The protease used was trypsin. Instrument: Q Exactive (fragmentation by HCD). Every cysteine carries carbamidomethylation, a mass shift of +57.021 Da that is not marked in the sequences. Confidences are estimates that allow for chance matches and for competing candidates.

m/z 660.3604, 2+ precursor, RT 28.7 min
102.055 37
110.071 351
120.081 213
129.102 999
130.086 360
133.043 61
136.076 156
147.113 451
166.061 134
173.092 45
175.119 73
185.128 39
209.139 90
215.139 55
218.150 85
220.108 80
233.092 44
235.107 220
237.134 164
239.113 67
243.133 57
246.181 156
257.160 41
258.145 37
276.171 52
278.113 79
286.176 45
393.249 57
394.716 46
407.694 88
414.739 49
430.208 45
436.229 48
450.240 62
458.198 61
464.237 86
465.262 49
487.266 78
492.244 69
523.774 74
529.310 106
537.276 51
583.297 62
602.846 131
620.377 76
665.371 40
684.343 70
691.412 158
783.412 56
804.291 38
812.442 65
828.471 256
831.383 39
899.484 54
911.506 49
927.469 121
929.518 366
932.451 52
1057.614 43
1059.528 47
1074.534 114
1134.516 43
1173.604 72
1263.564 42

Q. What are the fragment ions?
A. 147.113 (y1 +K) | 246.181 (y2 +V) | 393.249 (y3 +F) | 620.377 (y5 +NL) | 691.412 (y6 +A) | 828.471 (y7 +H) | 414.739 (y7++) | 929.518 (y8 +T) | 465.262 (y8++) | 1057.614 (y9 +K) | 529.310 (y9++) | 602.846 (y10++ +F) | 492.244 (b4) | 407.694 (b7++ +HAN) | 927.469 (b8 +L) | 464.237 (b8++) | 1074.534 (b9 +F) | 1173.604 (b10 +V) | 129.102 (y1-H2O) | 130.086 (y1-NH3) | 911.506 (y8-H2O) | 235.107 (a2) | 239.113 (internal-TH) | 276.171 (internal-FK) | 436.229 (internal-HANL) | 110.071 (immonium H) | 120.081 (immonium F)

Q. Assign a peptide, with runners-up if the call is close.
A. DFKTHANLFVK [0.99]

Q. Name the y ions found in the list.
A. y1, y2, y3, y5, y6, y7, y8, y9 and y10.